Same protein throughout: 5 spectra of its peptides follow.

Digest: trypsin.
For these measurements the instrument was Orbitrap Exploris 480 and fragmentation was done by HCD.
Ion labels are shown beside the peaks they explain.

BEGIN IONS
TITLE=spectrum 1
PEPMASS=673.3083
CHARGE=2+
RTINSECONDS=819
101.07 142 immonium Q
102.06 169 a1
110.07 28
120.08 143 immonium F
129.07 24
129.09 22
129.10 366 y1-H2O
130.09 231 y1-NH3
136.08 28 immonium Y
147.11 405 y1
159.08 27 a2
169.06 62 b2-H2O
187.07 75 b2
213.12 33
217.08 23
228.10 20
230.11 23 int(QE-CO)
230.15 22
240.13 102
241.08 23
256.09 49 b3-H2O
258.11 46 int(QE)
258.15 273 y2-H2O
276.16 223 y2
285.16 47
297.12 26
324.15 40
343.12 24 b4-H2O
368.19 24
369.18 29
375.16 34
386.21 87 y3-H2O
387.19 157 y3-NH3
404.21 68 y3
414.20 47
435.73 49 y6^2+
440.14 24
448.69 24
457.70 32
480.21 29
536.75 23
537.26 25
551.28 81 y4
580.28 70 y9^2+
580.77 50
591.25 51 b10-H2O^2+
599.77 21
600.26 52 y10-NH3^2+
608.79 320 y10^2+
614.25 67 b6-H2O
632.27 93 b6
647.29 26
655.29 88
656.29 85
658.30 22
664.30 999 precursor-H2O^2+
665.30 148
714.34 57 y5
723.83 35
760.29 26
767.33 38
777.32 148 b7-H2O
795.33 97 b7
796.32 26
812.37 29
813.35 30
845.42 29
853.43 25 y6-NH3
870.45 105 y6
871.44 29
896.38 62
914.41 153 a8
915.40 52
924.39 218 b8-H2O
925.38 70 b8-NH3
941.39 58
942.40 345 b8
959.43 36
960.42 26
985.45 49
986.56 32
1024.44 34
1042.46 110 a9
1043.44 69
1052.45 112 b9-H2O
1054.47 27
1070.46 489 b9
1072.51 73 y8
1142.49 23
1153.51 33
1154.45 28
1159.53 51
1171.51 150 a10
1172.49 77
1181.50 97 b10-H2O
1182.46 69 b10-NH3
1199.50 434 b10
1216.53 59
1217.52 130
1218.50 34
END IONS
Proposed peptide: EGSSDRYFQEK (confident)

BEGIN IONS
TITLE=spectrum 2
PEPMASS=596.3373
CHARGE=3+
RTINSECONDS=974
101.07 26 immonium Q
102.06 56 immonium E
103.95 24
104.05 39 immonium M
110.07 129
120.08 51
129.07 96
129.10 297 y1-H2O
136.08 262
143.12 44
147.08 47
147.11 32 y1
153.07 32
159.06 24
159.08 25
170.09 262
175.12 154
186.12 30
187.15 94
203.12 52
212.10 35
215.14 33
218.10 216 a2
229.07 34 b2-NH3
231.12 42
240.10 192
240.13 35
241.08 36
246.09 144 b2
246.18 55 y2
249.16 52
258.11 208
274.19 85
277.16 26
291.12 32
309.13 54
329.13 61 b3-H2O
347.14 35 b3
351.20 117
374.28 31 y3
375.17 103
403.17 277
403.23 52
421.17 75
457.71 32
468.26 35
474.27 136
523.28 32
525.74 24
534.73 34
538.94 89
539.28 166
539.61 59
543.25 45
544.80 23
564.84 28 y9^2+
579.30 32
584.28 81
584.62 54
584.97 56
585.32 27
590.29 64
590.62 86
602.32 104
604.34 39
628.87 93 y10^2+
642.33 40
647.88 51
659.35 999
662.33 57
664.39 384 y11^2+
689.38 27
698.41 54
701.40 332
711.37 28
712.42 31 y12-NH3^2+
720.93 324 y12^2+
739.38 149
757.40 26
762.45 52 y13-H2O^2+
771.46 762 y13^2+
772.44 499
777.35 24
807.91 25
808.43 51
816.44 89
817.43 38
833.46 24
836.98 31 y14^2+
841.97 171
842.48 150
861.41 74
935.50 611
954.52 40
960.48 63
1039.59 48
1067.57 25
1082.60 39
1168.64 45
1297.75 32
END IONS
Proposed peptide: NMTIAQQRLEVEKVK (confident)
Probably co-isolated: EQYLGQAEVR (2+), giving 175.12 = y1; 258.11 = b2; 274.19 = y2; 403.23 = y3; 421.17 = b3; 474.27 = y4; 659.35 = y6; 772.44 = y7; 935.50 = y8

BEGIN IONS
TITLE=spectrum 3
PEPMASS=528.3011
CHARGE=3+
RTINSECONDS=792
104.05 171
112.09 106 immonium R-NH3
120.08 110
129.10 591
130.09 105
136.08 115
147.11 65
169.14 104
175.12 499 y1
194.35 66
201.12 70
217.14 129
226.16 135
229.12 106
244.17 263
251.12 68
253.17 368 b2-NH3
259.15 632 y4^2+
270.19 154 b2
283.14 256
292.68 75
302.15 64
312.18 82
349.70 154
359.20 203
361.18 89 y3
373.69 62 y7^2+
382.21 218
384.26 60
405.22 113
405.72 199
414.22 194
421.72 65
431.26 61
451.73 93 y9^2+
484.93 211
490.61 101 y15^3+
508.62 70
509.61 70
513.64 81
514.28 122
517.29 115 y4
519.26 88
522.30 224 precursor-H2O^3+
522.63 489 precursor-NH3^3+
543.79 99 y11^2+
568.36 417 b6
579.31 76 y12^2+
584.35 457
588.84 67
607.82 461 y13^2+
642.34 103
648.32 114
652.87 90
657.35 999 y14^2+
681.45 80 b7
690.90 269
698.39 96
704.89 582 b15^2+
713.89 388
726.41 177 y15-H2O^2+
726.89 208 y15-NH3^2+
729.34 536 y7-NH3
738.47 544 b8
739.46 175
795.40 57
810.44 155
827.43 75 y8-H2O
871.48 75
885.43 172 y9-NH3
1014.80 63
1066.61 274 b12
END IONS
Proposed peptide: LRVGAAIGVGGDRGER (confident)

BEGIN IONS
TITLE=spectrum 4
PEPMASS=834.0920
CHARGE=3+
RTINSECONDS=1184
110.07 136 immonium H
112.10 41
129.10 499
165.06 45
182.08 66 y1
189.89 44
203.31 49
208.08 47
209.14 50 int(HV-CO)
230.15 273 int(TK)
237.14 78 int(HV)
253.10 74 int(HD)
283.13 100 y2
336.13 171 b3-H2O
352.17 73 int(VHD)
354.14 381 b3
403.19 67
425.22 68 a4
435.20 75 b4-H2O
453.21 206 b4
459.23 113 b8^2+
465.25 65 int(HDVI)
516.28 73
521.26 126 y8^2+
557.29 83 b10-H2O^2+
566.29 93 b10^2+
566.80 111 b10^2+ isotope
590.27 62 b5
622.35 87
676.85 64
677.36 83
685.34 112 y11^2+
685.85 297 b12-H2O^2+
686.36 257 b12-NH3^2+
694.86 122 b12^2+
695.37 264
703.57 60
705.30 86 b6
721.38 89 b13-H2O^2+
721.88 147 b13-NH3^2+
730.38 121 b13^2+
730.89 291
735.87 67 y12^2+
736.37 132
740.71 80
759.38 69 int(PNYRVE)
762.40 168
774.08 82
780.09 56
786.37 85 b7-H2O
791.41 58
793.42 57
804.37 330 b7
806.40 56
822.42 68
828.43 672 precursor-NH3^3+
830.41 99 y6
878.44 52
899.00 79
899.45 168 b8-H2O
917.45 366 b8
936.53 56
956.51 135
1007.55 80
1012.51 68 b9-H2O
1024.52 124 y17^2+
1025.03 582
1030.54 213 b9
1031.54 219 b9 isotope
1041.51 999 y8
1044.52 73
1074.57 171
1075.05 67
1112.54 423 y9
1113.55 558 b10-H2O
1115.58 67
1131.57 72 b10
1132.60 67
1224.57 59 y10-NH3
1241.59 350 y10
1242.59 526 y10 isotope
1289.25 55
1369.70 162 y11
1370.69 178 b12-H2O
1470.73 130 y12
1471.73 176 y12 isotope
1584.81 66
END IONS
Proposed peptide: ESHVHDVIITKEAPNYRVETY (confident)

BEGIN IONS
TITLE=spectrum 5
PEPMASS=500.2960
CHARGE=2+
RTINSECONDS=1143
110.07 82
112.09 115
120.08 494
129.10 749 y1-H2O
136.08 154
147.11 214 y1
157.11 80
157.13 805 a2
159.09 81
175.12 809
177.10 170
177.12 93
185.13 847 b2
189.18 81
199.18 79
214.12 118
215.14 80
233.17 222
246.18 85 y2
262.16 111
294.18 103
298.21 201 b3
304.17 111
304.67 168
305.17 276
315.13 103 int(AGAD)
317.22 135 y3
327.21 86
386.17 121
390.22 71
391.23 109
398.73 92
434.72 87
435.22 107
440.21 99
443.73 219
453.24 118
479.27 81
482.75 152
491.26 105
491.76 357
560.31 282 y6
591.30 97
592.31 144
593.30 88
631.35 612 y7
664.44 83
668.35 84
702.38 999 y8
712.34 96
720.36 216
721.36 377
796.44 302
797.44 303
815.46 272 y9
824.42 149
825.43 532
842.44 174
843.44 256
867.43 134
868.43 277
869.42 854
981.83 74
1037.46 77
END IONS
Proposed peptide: ALIAAGADAVK (confident)

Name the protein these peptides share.
Inosine-5'-monophosphate dehydrogenase (guaB, A0A4P6HQZ5, Solidesulfovibrio carbinolicus).

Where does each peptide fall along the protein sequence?
NMTIAQQRLEVEKVK (73-87), LRVGAAIGVGGDRGER (216-231), ALIAAGADAVK (284-294), EGSSDRYFQEK (394-404), ESHVHDVIITKEAPNYRVETY (465-485).

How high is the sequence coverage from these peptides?
Coverage 15% (74/485 residues).